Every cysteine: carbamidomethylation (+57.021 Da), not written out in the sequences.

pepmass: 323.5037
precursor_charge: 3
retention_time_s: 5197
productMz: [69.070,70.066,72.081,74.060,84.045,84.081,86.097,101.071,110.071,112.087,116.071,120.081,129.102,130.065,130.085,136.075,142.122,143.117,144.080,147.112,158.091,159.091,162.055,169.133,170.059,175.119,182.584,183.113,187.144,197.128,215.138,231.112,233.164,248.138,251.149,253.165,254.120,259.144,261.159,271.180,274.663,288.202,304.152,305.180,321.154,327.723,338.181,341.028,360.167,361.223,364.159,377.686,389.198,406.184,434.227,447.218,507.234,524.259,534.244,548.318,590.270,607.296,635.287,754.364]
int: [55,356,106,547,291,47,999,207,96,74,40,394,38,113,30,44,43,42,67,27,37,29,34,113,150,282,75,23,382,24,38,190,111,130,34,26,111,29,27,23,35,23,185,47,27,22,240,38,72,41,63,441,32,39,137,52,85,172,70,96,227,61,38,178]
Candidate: TIFKDCGK
P(correct): 40%
Other contenders: anything else [60%]
Neutral mass: 967.489 Da
Labelled peaks: 74.060 [y1++] | 84.081 [immonium K-NH3] | 86.097 [immonium L/I] | 120.081 [immonium F] | 129.102 [y1-H2O] | 130.085 [y1-NH3] | 147.112 [y1] | 182.584 [y3++] | 187.144 [a2] | 197.128 [b2-H2O] | 215.138 [b2] | 304.152 [y5++] | 364.159 [y3] | 377.686 [y6++] | 434.227 [y7++] | 590.270 [y5-NH3] | 607.296 [y5] | 754.364 [y6]

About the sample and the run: The sample originates from Mus musculus. The digesting enzyme was trypsin. How were the spectra acquired? On Q Exactive Plus, using HCD.